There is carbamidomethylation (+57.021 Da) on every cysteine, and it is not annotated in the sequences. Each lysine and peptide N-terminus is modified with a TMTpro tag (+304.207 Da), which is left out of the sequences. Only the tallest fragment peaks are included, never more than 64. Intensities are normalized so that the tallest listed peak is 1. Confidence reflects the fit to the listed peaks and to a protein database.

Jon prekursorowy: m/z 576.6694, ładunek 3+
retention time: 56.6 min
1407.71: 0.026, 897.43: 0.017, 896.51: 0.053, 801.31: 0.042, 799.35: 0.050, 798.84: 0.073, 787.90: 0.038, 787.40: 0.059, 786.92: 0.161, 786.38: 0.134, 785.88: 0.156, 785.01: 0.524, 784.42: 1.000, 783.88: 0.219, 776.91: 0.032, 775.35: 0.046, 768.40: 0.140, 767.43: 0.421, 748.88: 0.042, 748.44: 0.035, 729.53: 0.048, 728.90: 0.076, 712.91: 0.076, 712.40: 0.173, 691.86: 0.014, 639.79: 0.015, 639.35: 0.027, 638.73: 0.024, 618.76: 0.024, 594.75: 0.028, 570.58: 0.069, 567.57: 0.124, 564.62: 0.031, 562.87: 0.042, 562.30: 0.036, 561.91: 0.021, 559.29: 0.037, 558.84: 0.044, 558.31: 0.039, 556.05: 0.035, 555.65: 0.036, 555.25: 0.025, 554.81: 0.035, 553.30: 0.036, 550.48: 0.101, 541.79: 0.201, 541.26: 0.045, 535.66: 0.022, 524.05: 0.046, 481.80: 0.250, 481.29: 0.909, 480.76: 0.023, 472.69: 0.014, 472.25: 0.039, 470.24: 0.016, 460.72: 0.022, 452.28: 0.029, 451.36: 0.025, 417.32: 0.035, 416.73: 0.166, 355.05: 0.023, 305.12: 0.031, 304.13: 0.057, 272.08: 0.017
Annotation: 272.08 [y2], 416.73 [y5++], 452.28 [b1], 481.29 [y6++], 553.30 [b2], 728.90 [b8++], 767.43 [b4], 768.40 [b4 13C], 896.51 [b5], 897.43 [b5 13C]
Match: FTVDEGKAPR, 99%
PTMs: only the fixed ones
Calculated monoisotopic mass: 1726.9863 Da
Error: +0.0 ppm
Share of listed intensity explained: 29%
Cleavages seen: 5 of 9
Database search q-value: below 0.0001
From protein: Putative ABC transporter integral membrane protein (KY5_0645, A0A291Q2B4)
Order not shown by the fragments: V3-D4, G6-A8, P9-R10

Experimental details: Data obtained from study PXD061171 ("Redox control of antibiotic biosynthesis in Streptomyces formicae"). The sample under study is from Streptomyces formicae. Recorded for this sample: material: whole-cell biomass; medium: SFM agar; time: 5 days growth. Digestion of the proteins employed trypsin. Tandem mass spectra were obtained on Orbitrap Eclipse by means of CID fragmentation. Fragment masses are of low resolution, good to about 0.5 m/z.